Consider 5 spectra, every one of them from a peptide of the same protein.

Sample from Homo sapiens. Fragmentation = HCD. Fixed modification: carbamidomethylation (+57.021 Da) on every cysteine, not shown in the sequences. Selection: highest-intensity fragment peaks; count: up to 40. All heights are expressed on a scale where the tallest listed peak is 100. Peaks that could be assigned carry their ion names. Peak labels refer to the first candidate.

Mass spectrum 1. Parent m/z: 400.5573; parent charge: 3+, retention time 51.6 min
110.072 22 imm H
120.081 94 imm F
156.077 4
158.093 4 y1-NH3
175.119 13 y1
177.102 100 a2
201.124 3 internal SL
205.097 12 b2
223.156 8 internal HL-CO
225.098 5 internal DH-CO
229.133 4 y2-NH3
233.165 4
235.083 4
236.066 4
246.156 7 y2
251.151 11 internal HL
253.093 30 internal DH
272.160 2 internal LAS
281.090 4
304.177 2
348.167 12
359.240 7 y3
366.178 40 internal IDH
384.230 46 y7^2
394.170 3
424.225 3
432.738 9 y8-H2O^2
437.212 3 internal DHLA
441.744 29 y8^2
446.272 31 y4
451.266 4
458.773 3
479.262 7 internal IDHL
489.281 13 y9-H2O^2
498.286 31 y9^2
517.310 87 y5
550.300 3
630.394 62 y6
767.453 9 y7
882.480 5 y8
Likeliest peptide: GFIDHLASLAR - 99%

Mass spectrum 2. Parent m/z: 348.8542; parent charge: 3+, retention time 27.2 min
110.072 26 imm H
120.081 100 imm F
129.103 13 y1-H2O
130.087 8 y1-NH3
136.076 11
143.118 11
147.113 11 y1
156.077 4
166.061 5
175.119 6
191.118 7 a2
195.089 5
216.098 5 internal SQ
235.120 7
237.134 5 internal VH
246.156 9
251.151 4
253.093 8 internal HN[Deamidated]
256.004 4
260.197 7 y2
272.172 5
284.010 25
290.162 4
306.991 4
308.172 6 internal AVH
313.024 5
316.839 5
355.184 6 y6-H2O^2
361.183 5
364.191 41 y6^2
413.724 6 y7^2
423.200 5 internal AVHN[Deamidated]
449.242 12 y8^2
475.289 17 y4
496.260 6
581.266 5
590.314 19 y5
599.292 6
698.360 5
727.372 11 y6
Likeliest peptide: FAVHN[Deamidated]SQLK - 98%

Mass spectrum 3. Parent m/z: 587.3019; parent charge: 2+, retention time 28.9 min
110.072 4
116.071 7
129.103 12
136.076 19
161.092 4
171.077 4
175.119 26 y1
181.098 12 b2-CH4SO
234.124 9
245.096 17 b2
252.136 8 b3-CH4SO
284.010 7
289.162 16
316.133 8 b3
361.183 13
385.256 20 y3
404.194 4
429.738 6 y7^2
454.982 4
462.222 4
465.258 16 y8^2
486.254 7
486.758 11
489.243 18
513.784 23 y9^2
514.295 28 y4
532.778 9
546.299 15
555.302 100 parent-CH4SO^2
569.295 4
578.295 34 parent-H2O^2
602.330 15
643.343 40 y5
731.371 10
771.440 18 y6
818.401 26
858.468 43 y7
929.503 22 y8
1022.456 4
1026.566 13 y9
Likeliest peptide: M[Oxidation]PASKEEPIR - 99%

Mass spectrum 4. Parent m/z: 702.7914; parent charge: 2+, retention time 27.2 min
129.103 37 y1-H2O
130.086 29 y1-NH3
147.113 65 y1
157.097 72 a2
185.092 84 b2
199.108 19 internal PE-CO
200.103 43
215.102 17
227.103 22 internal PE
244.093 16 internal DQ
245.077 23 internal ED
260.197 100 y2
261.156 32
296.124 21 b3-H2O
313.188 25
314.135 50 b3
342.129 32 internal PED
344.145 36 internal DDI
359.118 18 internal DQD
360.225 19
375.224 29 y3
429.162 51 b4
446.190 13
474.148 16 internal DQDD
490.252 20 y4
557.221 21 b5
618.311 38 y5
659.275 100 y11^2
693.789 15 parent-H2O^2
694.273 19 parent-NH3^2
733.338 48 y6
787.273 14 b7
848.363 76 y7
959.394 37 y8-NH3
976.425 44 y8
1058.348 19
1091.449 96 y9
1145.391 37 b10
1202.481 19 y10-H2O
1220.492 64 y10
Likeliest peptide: SPEDQDDQDDIK - 99%

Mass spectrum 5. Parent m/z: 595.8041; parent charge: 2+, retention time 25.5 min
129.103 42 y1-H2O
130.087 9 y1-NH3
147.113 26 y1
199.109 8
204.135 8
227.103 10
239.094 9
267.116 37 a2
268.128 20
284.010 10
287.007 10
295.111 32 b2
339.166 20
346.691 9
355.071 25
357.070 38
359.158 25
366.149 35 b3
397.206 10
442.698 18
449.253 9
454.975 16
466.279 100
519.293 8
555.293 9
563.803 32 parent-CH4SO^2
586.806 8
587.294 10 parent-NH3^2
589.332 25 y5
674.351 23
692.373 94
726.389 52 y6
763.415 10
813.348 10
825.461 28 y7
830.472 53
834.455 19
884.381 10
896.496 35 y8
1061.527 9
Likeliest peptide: M[Oxidation]FAVHNSQLK - 99%

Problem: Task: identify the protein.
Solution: Telomerase-binding protein EST1A (SMG6, Q86US8).

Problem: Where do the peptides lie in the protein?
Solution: MFAVHNSQLK (947-956), FAVHNSQLK (948-956), SPEDQDDQDDIK (1000-1011), GFIDHLASLAR (1254-1264), MPASKEEPIR (1372-1381).

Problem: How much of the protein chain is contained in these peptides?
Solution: The covered part amounts to 43 of 1419 residues (3%).